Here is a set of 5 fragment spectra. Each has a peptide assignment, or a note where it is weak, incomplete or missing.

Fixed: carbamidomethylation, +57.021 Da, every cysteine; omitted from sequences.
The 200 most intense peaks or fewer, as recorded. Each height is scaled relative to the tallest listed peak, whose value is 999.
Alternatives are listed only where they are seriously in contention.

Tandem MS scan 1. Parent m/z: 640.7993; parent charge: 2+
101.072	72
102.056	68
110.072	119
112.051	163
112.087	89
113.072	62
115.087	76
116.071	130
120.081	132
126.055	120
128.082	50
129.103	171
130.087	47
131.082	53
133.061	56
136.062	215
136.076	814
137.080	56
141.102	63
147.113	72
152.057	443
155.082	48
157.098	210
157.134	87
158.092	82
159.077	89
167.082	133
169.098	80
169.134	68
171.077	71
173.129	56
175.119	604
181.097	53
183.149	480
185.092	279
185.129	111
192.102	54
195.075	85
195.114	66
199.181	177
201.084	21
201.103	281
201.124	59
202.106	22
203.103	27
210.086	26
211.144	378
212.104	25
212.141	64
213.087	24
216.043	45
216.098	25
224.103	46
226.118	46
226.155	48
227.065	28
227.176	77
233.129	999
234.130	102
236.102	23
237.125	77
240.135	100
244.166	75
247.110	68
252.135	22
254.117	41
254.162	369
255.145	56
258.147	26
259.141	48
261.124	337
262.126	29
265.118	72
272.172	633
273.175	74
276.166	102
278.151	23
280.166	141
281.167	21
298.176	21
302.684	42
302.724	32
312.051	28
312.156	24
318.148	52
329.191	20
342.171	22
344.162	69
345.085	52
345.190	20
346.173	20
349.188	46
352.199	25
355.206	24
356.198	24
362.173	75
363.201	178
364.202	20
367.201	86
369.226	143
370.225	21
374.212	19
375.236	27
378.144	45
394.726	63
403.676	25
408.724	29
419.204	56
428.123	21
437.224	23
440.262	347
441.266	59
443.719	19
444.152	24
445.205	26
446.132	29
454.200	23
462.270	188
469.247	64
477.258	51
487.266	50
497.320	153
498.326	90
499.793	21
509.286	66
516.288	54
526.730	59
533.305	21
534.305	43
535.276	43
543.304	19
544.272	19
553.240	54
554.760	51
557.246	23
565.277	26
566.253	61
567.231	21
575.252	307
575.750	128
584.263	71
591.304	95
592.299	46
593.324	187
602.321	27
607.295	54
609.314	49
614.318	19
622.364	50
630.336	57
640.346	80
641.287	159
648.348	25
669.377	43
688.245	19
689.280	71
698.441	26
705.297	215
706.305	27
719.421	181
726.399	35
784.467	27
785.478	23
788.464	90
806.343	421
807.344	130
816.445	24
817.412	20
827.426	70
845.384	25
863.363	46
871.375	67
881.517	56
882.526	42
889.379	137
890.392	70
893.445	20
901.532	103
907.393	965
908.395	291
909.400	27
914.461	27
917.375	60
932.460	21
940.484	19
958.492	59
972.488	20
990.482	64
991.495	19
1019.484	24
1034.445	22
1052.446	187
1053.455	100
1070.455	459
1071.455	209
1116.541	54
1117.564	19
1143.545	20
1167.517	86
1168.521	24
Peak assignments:
- y1+ +R, 175.119
- y2+ +T, 276.166
- y3+ +S, 363.201
- y4+ +V, 462.270
- y5+ +Y[Phospho], 705.297
- y6+ +T, 806.343
- y6++, 403.676
- y7+ +T, 907.393
- y7++, 454.200
- y8+ +Y, 1070.455
- y9+ +P, 1167.517
- y9++, 584.263
- b2+ +LP, 211.144
- b3+ +Y, 374.212
- y1-NH3+, 158.092
- y2-NH3+, 259.141
- y3-H2O+, 345.190
- y3-NH3+, 346.173
- y7-H2O+, 889.379
- y8-H2O+, 1052.446
- y8-H2O++, 526.730
- y9-H2O++, 575.252
- b3-H2O+, 356.198
- a2+, 183.149
- int(PYT-H2O), 344.162
- int(PYT), 362.173
- int(TTY[Phospho]-H2O), 428.123
- int(TY[Phospho]V), 444.152
- int(TTY[Phospho]), 446.132
- immonium R-NH3, 112.087
- immonium Y, 136.076
- immonium Y(ph), 216.043
- immonium Y isotope, 137.080
- y3+ isotope, 364.202
- y9-H2O++ isotope, 575.750
- y5+ isotope, 706.305
- y6+ isotope, 807.344
- y7+ isotope, 908.395
- y7+ 2nd isotope, 909.400
- y8-H2O+ isotope, 1053.455
- y8+ isotope, 1071.455
- y9+ isotope, 1168.521
Putative peptide: LPYTTY[Phospho]VSTR
Reliability: 0.99
Bond coverage: 9 of 9
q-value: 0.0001
From protein: Serine/threonine-protein kinase MAK (prk-8, Q1K5L2)
Neutral mass: 1279.584 Da

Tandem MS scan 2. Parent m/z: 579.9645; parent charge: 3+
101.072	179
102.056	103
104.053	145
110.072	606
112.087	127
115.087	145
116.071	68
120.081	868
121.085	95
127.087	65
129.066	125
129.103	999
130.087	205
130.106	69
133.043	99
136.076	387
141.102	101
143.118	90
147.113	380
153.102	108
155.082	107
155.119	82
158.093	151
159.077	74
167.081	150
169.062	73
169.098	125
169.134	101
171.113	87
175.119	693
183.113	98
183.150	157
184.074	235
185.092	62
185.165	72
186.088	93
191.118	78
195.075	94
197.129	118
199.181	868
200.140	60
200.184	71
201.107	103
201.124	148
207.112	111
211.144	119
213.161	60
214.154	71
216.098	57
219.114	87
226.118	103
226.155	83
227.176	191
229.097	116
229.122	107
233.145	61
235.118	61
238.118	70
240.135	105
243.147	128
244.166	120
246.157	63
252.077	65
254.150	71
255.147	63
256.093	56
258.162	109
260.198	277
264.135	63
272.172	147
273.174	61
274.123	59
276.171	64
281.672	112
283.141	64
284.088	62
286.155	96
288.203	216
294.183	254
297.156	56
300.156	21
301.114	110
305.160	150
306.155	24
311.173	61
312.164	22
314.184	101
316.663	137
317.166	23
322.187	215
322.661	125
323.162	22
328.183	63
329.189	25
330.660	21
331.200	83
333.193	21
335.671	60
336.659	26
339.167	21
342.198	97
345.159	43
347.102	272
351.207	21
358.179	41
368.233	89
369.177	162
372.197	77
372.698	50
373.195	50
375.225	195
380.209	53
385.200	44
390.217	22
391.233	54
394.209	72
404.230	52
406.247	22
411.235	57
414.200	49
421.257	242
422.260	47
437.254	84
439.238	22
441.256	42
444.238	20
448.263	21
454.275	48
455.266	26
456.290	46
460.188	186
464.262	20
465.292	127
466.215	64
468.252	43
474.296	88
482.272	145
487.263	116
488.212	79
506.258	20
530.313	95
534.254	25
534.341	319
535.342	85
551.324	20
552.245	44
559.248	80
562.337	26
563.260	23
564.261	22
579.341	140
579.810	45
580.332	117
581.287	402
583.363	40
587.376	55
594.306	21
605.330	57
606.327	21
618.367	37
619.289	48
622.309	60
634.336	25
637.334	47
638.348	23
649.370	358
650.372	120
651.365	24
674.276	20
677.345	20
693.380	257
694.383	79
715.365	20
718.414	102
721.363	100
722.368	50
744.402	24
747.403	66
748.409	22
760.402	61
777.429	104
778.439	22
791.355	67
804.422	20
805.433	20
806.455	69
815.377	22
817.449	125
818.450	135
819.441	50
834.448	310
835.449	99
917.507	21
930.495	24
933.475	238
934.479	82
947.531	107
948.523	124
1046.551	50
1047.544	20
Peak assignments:
- y1+ +R, 175.119
- y2+ +F, 322.187
- y3+ +V, 421.257
- y4+ +L, 534.341
- y5+ +D, 649.370
- y6+ +Q, 777.429
- y7+ +G, 834.448
- y8+ +L, 947.531
- b5+, 563.260
- b6++ +P, 330.660
- b7+ +M, 791.355
- y1-NH3+, 158.093
- y2-NH3+, 305.160
- y3-NH3+, 404.230
- y6-NH3+, 760.402
- y6-H2O++, 380.209
- y8-NH3+, 930.495
- b2-NH3+, 211.144
- b3-H2O++, 141.102
- b4-H3PO4+, 368.233
- b5-H3PO4++, 233.145
- b6-H3PO4+, 562.337
- b6-H3PO4++, 281.672
- b7-H3PO4+, 693.380
- b8-H3PO4+, 806.455
- int(GQD), 301.114
- int(LGQD), 414.200
- int(PPML), 439.238
- immonium Q, 101.072
- immonium M, 104.053
- immonium R-NH3, 112.087
- immonium F, 120.081
- immonium F isotope, 121.085
- y3+ isotope, 422.260
- y4+ isotope, 535.342
- y5+ isotope, 650.372
- b7-H3PO4+ isotope, 694.383
- y6+ isotope, 778.439
- y7+ isotope, 835.449
Putative peptide: VKAS[Phospho]PPMLGQDLVFR
Reliability: 0.99
Bond coverage: 10 of 14
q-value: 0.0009
From protein: Uncharacterized protein (NCU08709, Q1K8W1)
Neutral mass: 1736.872 Da

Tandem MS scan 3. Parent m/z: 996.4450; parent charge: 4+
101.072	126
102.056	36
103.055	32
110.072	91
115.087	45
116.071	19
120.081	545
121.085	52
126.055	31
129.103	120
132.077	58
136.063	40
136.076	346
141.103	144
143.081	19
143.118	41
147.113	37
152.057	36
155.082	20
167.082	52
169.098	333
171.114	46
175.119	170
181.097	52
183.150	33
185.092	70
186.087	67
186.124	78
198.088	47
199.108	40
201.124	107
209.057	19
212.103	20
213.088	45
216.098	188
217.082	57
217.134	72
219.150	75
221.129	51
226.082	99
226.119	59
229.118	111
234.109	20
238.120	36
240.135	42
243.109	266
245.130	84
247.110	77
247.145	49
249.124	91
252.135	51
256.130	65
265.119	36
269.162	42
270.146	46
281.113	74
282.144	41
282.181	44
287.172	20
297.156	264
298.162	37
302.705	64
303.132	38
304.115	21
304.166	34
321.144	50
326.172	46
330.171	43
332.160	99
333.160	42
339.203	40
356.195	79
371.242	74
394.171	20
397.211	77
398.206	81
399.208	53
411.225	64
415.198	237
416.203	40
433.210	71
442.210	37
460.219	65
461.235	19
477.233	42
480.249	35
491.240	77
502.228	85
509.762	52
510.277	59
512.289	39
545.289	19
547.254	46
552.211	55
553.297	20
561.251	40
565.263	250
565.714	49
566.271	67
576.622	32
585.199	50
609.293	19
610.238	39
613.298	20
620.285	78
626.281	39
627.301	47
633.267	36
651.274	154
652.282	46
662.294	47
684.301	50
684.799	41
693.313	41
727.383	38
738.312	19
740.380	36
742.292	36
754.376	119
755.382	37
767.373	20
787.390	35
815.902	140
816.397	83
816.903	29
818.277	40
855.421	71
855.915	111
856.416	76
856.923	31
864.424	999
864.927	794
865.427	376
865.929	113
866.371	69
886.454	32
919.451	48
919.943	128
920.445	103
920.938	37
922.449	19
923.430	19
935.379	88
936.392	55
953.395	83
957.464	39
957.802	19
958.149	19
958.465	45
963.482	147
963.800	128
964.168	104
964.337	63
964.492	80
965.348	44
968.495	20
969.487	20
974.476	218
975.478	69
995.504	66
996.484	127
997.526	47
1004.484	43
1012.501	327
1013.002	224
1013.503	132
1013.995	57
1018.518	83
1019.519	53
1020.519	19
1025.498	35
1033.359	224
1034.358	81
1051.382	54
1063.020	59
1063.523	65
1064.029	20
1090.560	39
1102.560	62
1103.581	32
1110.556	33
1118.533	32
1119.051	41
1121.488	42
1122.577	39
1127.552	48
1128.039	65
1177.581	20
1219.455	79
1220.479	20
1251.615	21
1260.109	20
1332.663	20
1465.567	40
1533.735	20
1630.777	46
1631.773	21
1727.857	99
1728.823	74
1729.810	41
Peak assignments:
- y1+ +R, 175.119
- y4+ +CGV, 491.240
- y5+ +E, 620.285
- y8+ +PKE, 974.476
- y9+ +K, 1102.560
- y11+ +TE, 1332.663
- y13+ +SN, 1533.735
- y13++, 767.373
- y14+ +P, 1630.777
- y14++, 815.902
- y15+ +P, 1727.857
- y15++, 864.424
- y15+++, 576.622
- y18++ +PAQ, 1012.501
- y19++ +T, 1063.020
- y20++ +E, 1127.552
- b9+, 964.337
- b10+ +S, 1051.382
- b12+ +PA, 1219.455
- b12++, 610.238
- b14++ +YT, 742.292
- y8-NH3+, 957.464
- y15-H2O++, 855.421
- y15-NH3++, 855.915
- y16-H2O++, 919.451
- y16-NH3++, 919.943
- y20-H2O++, 1118.533
- y20-NH3++, 1119.051
- b5-H3PO4+, 552.211
- b6-H3PO4+, 651.274
- b7-H3PO4+, 738.312
- b7-H2O+, 818.277
- b9-H3PO4+, 866.371
- b10-H3PO4+, 953.395
- b10-H2O+, 1033.359
- b11-H2O++, 565.714
- b12-H3PO4+, 1121.488
- b12-H3PO4++, 561.251
- b14-H2O+, 1465.567
- b14-H3PO4++, 693.313
- b22-H3PO4++, 1128.039
- a1+, 102.056
- int(PA-CO), 141.103
- int(SP-H2O), 167.082
- int(PA), 169.098
- int(TP-CO), 171.114
- int(TP-H2O), 181.097
- int(SP), 185.092
- int(NT-H2O), 198.088
- int(TP), 199.108
- int(VE-CO), 201.124
- int(NT), 216.098
- int(ES), 217.082
- int(FV-CO), 219.150
- int(TF-CO), 221.129
- int(QP), 226.119
- int(VE), 229.118
- int(ASP-H2O), 238.120
- int(YT-H2O), 247.110
- int(FV), 247.145
- int(TF), 249.124
- int(TPA-H2O), 252.135
- int(ASP), 256.130
- int(YT), 265.119
- int(TPA), 270.146
- int(PPS), 282.144
- int(PAQ), 297.156
- int(SNT), 303.132
- int(PAY), 332.160
- int(TPAQ), 398.206
- int(PAYT), 433.210
- int(TFVE), 477.233
- int(PPSNTE), 626.281
- immonium Q, 101.072
- immonium H, 110.072
- immonium F, 120.081
- immonium Y, 136.076
- immonium F isotope, 121.085
- int(PAQ) isotope, 298.162
- int(PAY) isotope, 333.160
- b6-H3PO4+ isotope, 652.282
- y14++ isotope, 816.397
- y14++ 2nd isotope, 816.903
- y15-NH3++ isotope, 856.416
- y15-NH3++ 2nd isotope, 856.923
- y15++ isotope, 864.927
- y15++ 2nd isotope, 865.427
- y15++ 3rd isotope, 865.929
- y16-NH3++ isotope, 920.445
- y8-NH3+ isotope, 958.465
- b9+ isotope, 965.348
- y8+ isotope, 975.478
- y18++ isotope, 1013.002
- y18++ 2nd isotope, 1013.503
- b10-H2O+ isotope, 1034.358
- y19++ isotope, 1063.523
- y19++ 2nd isotope, 1064.029
- y14+ isotope, 1631.773
Putative peptide: [Acetyl]-SESHS[Phospho]VSGASPAYTFVETPAQPPSNTEKPKEECGVR
Reliability: 0.40
Alternatives: [Acetyl]-S[Phospho]ESHSVSGASPAYTFVETPAQPPSNTEKPKEECGVR [0.20]; [Acetyl]-SES[Phospho]HSVSGASPAYTFVETPAQPPSNTEKPKEECGVR [0.20]; [Acetyl]-SESHSVS[Phospho]GASPAYTFVETPAQPPSNTEKPKEECGVR [0.05]
From protein: sphingolipid C(9)-methyltransferase (NCU07859, Q7SBV0)
Neutral mass: 3981.751 Da

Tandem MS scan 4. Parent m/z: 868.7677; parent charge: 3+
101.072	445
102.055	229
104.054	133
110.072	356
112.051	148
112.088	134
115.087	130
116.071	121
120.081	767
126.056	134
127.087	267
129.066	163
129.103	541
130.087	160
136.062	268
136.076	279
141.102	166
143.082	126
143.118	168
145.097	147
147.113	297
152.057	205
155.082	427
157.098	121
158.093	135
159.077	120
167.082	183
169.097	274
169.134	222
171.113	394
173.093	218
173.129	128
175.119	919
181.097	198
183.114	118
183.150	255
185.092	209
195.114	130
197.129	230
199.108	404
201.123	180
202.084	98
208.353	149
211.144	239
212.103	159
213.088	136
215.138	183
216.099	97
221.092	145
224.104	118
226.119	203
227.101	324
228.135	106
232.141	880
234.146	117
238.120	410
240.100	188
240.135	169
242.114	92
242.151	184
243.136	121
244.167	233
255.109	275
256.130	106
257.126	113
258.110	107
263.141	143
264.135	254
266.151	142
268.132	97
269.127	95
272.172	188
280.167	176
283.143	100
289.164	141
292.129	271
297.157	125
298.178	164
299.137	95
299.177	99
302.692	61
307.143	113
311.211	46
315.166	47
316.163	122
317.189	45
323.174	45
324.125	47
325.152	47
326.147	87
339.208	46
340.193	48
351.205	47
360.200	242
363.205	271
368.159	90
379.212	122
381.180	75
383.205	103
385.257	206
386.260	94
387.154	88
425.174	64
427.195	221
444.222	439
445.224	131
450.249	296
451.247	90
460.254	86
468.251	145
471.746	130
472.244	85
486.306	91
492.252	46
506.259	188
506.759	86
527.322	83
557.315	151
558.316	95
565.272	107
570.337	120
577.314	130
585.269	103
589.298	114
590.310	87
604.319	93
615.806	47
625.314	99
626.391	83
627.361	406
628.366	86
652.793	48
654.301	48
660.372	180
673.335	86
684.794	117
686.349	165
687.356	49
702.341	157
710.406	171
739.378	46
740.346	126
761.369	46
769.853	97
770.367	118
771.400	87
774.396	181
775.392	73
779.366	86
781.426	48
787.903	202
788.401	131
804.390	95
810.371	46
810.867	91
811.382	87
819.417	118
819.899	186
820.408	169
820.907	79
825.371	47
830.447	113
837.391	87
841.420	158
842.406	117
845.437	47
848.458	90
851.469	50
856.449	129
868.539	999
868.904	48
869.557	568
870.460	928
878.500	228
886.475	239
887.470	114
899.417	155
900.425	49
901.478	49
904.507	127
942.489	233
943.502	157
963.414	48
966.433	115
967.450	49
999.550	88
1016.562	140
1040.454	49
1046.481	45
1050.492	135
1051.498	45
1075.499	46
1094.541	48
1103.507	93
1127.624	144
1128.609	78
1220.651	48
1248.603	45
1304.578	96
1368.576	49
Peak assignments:
- y1+ +R, 175.119
- y2+ +N, 289.164
- y3+ +A, 360.200
- y5+ +PI, 570.337
- y6+ +G, 627.361
- y7+ +M[Oxidation], 774.396
- y8+ +A, 845.437
- y9+ +P, 942.489
- y9++, 471.746
- y12++ +PTS[Phospho], 654.301
- b2+ +LP, 211.144
- b3+ +S, 298.178
- b7+, 660.372
- b9+ +PE, 886.475
- b10+ +I, 999.550
- b11+ +Q, 1127.624
- y1-NH3+, 158.093
- y10-H3PO4++, 506.259
- b3-H2O+, 280.167
- a2+, 183.150
- immonium Q, 101.072
- immonium E, 102.055
- immonium M, 104.054
- immonium R-NH3, 112.088
- y9++ isotope, 472.244
- y10-H3PO4++ isotope, 506.759
- y6+ isotope, 628.366
Putative peptide: LPSPPPAPEIQIGPTS[Phospho]PAM[Oxidation]GPIANR
Reliability: 0.95
Alternatives: LPSPPPAPEIQIGPT[Phospho]SPAM[Oxidation]GPIANR [0.05]
Bond coverage: 15 of 24
From protein: Mob1 family protein (mob1-2, Q7S9M7)
Neutral mass: 2603.281 Da

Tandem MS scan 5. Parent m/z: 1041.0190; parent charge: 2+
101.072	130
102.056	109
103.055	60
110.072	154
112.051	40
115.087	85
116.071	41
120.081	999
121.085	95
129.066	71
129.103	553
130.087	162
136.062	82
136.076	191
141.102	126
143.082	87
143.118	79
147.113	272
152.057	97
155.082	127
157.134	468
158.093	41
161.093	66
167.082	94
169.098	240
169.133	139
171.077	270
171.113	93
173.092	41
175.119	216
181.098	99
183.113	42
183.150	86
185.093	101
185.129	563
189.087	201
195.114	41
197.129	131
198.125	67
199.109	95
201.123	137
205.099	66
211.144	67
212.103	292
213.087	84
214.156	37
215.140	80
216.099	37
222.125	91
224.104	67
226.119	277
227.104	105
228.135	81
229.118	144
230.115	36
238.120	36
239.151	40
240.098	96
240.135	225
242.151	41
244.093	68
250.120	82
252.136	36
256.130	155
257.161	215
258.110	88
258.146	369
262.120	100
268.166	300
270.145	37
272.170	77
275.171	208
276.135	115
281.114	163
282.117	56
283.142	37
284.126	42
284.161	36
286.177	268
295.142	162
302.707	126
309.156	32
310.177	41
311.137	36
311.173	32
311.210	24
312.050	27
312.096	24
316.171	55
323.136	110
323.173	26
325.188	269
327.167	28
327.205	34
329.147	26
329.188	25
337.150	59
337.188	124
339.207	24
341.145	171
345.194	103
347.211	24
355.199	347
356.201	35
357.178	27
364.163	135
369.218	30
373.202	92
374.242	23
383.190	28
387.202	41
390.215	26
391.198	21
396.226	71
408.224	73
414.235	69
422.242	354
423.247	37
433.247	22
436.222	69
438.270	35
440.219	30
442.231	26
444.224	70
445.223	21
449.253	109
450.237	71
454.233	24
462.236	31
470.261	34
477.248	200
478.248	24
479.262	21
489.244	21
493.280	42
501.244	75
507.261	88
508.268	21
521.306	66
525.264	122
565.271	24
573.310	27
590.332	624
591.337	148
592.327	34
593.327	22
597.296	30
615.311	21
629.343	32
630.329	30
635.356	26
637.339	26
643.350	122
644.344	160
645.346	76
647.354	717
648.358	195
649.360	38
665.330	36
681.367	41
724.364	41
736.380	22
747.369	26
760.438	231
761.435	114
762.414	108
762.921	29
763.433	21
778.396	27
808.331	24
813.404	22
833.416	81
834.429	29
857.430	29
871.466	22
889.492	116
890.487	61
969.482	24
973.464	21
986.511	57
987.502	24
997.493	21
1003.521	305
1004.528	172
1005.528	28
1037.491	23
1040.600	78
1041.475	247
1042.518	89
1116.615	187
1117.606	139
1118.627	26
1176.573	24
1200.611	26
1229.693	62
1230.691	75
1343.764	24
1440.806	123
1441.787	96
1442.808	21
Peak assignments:
- y1+ +K, 147.113
- y2+ +Q, 275.171
- y3+ +F, 422.242
- y4+ +A, 493.280
- y5+ +P, 590.332
- y6+ +G, 647.354
- y7+ +L, 760.438
- y8+ +E, 889.492
- y9+ +N, 1003.521
- y10+ +L, 1116.615
- y11+ +L, 1229.693
- y13+ +PN, 1440.806
- b2+ +AL, 185.129
- b3+ +T, 286.177
- y1-H2O+, 129.103
- y1-NH3+, 130.087
- y2-H2O+, 257.161
- y2-NH3+, 258.146
- y5-NH3+, 573.310
- y6-NH3+, 630.329
- y8-H2O+, 871.466
- y14-H3PO4++, 762.414
- b3-H2O+, 268.166
- b4-H2O+, 355.199
- b5-H2O+, 442.231
- a2+, 157.134
- int(PA-CO), 141.102
- int(LG-CO), 143.118
- int(GP), 155.082
- int(TS-CO), 161.093
- int(PA), 169.098
- int(TS-H2O), 171.077
- int(LG), 171.113
- int(TS), 189.087
- int(LT-H2O), 197.129
- int(PN), 212.103
- int(LT), 215.140
- int(NE-CO), 216.099
- int(GPA), 226.119
- int(NL), 228.135
- int(NE), 244.093
- int(FQ), 276.135
- int(PNL), 325.188
- int(LNE), 357.178
- int(PNLL), 438.270
- int(PAFQ), 444.224
- int(LLNE), 470.261
- immonium Q, 101.072
- immonium E, 102.056
- immonium F, 120.081
- immonium F isotope, 121.085
- b4-H2O+ isotope, 356.201
- y3+ isotope, 423.247
- int(PAFQ) isotope, 445.223
- y5+ isotope, 591.337
- y6+ isotope, 648.358
- y6+ 2nd isotope, 649.360
- y7+ isotope, 761.435
- y14-H3PO4++ isotope, 762.921
- y9+ isotope, 1004.528
- y9+ 2nd isotope, 1005.528
- y11+ isotope, 1230.691
Putative peptide: ALTSST[Phospho]PNLLNELGPAFQK
Reliability: 0.95
Bond coverage: 14 of 18
From protein: F-actin-capping protein subunit alpha (fac-1, Q9P5K9)
Neutral mass: 2080.023 Da

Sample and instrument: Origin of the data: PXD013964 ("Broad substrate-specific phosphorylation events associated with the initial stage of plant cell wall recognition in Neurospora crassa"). Sample species: Neurospora crassa. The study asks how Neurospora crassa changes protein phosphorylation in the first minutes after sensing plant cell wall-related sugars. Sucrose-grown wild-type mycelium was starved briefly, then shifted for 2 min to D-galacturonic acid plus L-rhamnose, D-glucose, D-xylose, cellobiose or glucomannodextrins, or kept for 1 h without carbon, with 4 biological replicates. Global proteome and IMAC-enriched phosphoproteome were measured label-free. Enzyme: trypsin. Analysis was carried out on Q Exactive.